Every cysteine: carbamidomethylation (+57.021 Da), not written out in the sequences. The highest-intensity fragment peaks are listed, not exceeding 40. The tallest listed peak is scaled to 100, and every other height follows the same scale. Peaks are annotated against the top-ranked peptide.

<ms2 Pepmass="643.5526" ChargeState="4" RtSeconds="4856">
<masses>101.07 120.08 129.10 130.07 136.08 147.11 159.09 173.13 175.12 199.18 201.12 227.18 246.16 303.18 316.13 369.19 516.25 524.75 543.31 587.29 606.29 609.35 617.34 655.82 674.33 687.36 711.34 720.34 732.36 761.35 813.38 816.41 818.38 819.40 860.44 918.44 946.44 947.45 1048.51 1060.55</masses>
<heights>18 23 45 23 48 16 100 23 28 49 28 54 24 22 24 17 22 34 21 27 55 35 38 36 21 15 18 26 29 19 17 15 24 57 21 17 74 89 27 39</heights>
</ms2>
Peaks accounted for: 175.12 (y(1)), 303.18 (y(2)), 617.34 (y(5)), 732.36 (y(6)), 819.40 (y(7)), 947.45 (y(8)), 1048.51 (y(9)), 524.75 (y(9)(2+)), 606.29 (y(10)(2+)), 655.82 (y(11)(2+)), 720.34 (y(12)(2+)), 813.38 (y(13)(2+)), 369.19 (b(3)), 516.25 (b(4)), 587.29 (b(5)), 674.33 (b(6)), 761.35 (b(7)), 818.38 (b(8)), 946.44 (b(9)), 711.34 (y(12)-18(2+)), 918.44 (a(9)), 316.13 (int(WE)), 101.07 (immonium Q), 120.08 (immonium F), 136.08 (immonium Y), 159.09 (immonium W)
Sequences that fit: {"RPDFASSGQWEVYTQSN(deam)GKEQR": "near certain, 99%"}
PTMs: deamidation on N17
Elemental formula: C110H163N33O39
Calculated mass: 2570.1786 Da
Mass error: +1.0 ppm
Protein match: Dimethylaniline monooxygenase [N-oxide-forming] 2 (Fmo2, Q8K2I3)
Protein positions: 116-137
Taxon: Mus musculus
Precursor neutral mass: 2570.181 Da
Order not fixed by the main ion series: R1-D3, G18-E20

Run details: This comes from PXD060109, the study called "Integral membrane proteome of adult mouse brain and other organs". The analysed material came from Mus musculus. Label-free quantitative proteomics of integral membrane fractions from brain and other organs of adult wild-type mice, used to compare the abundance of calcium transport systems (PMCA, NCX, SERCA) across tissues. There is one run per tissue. Experimental condition: genotype: wild type; material: lung; extract: integral membrane fraction (carbonate-extracted); time: adult. Digestion of the proteins employed trypsin.